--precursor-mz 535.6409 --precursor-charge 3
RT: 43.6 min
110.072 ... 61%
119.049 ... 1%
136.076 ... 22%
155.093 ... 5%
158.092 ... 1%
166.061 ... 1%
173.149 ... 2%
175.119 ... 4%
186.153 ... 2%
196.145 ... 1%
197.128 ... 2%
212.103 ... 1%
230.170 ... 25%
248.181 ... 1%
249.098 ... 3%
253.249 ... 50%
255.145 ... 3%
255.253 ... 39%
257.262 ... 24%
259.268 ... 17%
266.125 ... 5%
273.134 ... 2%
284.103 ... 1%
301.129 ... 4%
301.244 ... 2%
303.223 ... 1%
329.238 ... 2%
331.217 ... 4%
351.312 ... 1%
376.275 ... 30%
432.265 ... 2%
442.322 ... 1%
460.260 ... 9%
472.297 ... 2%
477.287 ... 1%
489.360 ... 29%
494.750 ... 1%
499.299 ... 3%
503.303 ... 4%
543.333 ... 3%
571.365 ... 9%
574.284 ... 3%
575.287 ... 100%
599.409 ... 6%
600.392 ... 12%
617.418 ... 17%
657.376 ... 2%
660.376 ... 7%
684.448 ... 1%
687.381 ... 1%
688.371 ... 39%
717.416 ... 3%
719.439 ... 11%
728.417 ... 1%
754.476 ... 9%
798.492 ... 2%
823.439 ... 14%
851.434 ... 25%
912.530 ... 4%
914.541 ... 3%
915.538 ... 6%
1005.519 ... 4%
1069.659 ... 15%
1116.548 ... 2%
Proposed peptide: (+229.16)-TEDLYHQLK(+229.16)
Estimated probability: 0.99
Chemical formula: C67[13C]8H119N15[15N]2O21
Calculated mass: 1603.8976 Da
Intensity explained: 64%
Bond coverage: 8 of 8
Source protein: Probable N-acetyl-gamma-glutamyl-phosphate reductase, chloroplastic (KIW84_063014, A0A9D5A921)
Location: 323-331
Order not fixed by the main ion series: none
Marked peaks: 110.072 (imm(H)), 136.076 (imm(Y)), 230.170 (intact tag), 266.125 (HQ internal), 273.134 (YH-CO internal), 301.129 (YH internal), 303.223 (a1), 331.217 (b1), 376.275 (y1), 432.265 (a2), 460.260 (b2), 489.360 (y2), 494.750 (b6++), 575.287 (b3), 599.409 (y3-H2O), 600.392 (y3-NH3), 617.418 (y3), 660.376 (a4), 688.371 (b4), 754.476 (y4), 823.439 (a5), 851.434 (b5), 1116.548 (b7)

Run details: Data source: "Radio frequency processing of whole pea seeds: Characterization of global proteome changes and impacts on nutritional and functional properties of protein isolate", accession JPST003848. The sample under study is from Lathyrus oleraceus subsp. oleraceus. Sample conditions: material: seed protein isolate. The proteins were cleaved with trypsin. Instrument used: Q Exactive.